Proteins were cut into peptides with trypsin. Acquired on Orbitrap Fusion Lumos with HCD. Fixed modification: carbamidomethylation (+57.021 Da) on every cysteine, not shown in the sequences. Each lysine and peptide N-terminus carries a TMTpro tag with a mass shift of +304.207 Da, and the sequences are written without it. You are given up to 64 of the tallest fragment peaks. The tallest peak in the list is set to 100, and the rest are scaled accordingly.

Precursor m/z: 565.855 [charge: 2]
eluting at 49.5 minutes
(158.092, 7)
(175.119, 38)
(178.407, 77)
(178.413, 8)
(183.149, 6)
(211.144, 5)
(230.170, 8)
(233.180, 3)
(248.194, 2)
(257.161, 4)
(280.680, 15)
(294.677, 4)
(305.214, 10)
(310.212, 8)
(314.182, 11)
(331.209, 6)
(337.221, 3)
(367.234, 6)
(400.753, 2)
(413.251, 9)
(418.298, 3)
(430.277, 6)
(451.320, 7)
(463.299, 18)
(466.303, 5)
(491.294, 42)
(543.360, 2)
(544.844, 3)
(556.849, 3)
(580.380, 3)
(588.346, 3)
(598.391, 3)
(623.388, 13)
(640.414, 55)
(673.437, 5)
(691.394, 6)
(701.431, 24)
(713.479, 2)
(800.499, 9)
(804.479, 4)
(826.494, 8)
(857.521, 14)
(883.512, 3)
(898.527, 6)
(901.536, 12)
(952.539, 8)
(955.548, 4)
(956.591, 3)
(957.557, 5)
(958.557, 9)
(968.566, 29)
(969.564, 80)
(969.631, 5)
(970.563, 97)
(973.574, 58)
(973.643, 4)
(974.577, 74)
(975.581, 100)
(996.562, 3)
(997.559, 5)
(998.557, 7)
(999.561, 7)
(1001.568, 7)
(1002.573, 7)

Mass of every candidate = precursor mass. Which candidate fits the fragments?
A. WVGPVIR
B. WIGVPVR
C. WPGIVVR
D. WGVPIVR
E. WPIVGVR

WPIVGVR, candidate E.

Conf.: very strong
Fragment ions:
  158.092 y1-NH3+
  175.119 y1+
  257.161 y2-NH3+
  305.214 intact tag
  310.212 internal-PIV
  314.182 y3-NH3+
  331.209 y3+
  367.234 internal-PIVG
  413.251 y4-NH3+
  430.277 y4+
  463.299 a1+
  466.303 internal-PIVGV
  491.294 b1+
  543.360 y5+
  556.849 precursor-H2O++
  588.346 b2+
  623.388 y6-NH3+
  640.414 y6+
  673.437 a3+
  701.431 b3+
  800.499 b4+
  857.521 b5+
  956.591 b6+